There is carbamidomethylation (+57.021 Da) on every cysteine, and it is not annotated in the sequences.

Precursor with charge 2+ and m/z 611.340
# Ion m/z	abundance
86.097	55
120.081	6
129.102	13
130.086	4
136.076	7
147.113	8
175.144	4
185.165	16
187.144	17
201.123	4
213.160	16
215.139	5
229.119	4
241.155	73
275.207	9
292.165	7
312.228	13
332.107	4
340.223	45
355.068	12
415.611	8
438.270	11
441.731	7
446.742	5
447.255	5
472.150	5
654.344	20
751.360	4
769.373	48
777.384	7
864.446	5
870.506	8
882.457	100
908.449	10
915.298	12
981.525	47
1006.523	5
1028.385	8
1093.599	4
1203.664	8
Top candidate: [Formyl]-VLVLDTDYKK (0.90)
Modified residues: formylation on the N-terminus | Share of listed intensity explained: 77% | Residues whose order the peaks leave open: V1-L2, T6-D7
Annotation: 147.11 is y1, 275.21 is y2, 438.27 is y3, 654.34 is y5, 769.37 is y6, 882.46 is y7, 441.73 is y7++, 981.53 is y8, 241.16 is b2, 340.22 is b3, 129.10 is y1-H2O, 130.09 is y1-NH3, 751.36 is y6-H2O, 864.45 is y7-H2O, 213.16 is a2, 312.23 is a3, 201.12 is internal LD-CO, 229.12 is internal LD, 292.17 is internal YK, 332.11 is internal DTD, 86.10 is imm(L/I), 136.08 is imm(Y)

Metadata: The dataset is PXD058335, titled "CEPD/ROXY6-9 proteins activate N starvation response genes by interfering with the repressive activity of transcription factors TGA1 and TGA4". The sample was obtained from Arabidopsis thaliana. The sample: strain: Col-0; material: root; treatment: biotin 150 µM, 1 h; extract: streptavidin pull-down of biotinylated proteins. Protein cleavage by trypsin. Instrument = Q Exactive HF. Fragment m/z values are singly charged equivalents where a charge could be assigned, and as recorded otherwise.